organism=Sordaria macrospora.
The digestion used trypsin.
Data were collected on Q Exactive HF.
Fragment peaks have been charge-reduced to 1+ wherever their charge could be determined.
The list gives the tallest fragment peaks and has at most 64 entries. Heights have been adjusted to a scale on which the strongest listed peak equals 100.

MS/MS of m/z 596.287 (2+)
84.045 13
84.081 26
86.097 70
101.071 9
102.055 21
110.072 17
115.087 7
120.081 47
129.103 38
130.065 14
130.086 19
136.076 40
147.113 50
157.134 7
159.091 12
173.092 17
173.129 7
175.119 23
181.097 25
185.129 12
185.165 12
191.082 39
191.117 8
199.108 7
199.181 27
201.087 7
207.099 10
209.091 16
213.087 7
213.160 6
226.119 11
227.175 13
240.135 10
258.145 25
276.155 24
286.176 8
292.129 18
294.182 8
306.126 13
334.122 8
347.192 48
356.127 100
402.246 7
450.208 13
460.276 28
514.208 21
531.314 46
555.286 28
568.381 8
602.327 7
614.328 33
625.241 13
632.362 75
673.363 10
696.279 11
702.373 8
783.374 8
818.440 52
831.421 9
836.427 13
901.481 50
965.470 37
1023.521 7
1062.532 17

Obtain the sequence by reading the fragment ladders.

Precursor: m/z 596.287; charge: 2+; neutral mass: 1190.559 Da.

Take water plus a proton (19.018) as the start and read the y series from the C-terminus:
y1 147.113: +128.095 = K
y2 276.155: +129.042 = E
y3 347.192: +71.037 = A
y4 460.276: +113.084 = L/I
y5 531.314: +71.038 = A
y6 632.362: +101.048 = T
y7 818.440: +186.078 = W
y8 965.470: +147.030 = M(+15.99)
y9 1062.532: +97.062 = P
Beyond the last y ion, up to the whole peptide (MH+): 129.03 = E

The matched peptide is EPM(ox)WTALAEK, calculated mass 1190.564 Da. Telling L from I takes more than these masses.

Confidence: 0.99
Ion assignments:
ion	m/z
immonium E-H2O	84.045
immonium K-NH3	84.081
immonium L/I	86.097
a1	102.055
y1-H2O	129.103
y1-NH3	130.086
y1	147.113
internal-AL-CO	157.134
immonium W	159.091
internal-TA	173.092
internal-AL	185.129
a2	199.108
internal-AE	201.087
b2-H2O	209.091
y2-H2O	258.145
y2	276.155
internal-TAL	286.176
internal-M(ox)W-CO	306.126
internal-M(ox)W	334.122
y3	347.192
b3-H2O	356.127
y4	460.276
y5	531.314
y6	632.362
y7	818.440
y8-CH4SO	901.481
y8	965.470
y9	1062.532